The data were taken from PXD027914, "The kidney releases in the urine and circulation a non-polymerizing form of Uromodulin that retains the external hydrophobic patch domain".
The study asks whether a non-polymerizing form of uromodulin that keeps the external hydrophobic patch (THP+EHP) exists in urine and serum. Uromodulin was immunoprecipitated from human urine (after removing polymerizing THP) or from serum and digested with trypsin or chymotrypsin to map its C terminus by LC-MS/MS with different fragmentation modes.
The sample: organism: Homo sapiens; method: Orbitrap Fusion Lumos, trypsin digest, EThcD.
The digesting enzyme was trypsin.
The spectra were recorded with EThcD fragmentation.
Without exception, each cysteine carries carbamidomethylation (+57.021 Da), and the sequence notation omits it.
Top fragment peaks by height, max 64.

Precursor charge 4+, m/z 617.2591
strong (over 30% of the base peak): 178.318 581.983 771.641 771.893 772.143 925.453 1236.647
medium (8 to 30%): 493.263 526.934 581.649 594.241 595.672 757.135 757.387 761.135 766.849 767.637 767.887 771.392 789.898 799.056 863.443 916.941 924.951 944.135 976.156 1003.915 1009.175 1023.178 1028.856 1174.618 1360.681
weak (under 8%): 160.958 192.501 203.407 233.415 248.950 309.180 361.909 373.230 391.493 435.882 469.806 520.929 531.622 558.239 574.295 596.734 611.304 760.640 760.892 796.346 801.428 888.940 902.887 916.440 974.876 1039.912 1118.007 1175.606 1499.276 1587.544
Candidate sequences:
- LMQEHQTMMQQGMHMM[Oxidation]NGMR, 25%
- LMQEHQTMMQQGMHM[Oxidation]MNGMR, 20%
- LMQEHQTMMQQGM[Oxidation]HMMNGMR, 5%
- other, 50%
Peak annotations for the leading candidate: {"z10^2": 596.734, "c13^2": 796.346, "z16^2": 974.876, "c16^2": 1003.915}